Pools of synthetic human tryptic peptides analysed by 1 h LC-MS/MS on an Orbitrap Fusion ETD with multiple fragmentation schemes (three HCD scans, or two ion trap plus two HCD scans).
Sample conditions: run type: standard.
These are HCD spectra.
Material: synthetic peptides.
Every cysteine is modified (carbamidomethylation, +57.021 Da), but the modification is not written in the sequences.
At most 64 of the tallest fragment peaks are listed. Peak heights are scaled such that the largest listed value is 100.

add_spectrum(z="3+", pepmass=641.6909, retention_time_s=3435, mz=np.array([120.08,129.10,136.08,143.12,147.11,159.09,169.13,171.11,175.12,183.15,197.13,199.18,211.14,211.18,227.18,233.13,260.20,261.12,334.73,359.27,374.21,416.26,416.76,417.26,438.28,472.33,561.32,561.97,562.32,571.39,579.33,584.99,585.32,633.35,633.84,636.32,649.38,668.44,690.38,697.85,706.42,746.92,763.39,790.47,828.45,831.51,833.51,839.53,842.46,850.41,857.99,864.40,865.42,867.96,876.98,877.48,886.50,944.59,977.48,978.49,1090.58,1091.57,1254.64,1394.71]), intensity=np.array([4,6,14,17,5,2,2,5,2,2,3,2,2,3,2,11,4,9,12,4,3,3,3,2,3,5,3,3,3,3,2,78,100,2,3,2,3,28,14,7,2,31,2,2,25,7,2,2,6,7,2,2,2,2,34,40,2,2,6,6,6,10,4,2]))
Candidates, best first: {"GLPYLIRFLSSDSDVLK": 0.99}
Modifications: none
Chemical formula: C89H143N21O26
Calculated monoisotopic mass: 1922.0513 Da
Precursor mass error: -0.2 ppm
Backbone bonds with an ion: 11 of 16
Observed mass: 1922.051 Da
Residues whose order the peaks leave open: G1-L2, R7-L9, S11-D12, S13-D14
Interpreted peaks:
120.08: F immonium
129.10: y1-H2O
136.08: Y immonium
143.12: a2
147.11: y1
171.11: b2
260.20: y2
359.27: y3
374.21: LPY internal
561.32: y5
584.99: y15+++
585.32: y15+++ isotope
633.84: y11++
690.38: y12++
746.92: y13++
763.39: y7
828.45: y14++
850.41: y8
876.98: y15++
877.48: y15++ isotope
Apparently also in the isolation window: KNSFWGSGLLYPVALLR/3 at m/z 641.03, with y1 175.12, y4 472.33, y5 571.39, y6 668.44, y7 831.51, b8 864.40, y8 944.59, b9 977.48, b10 1090.58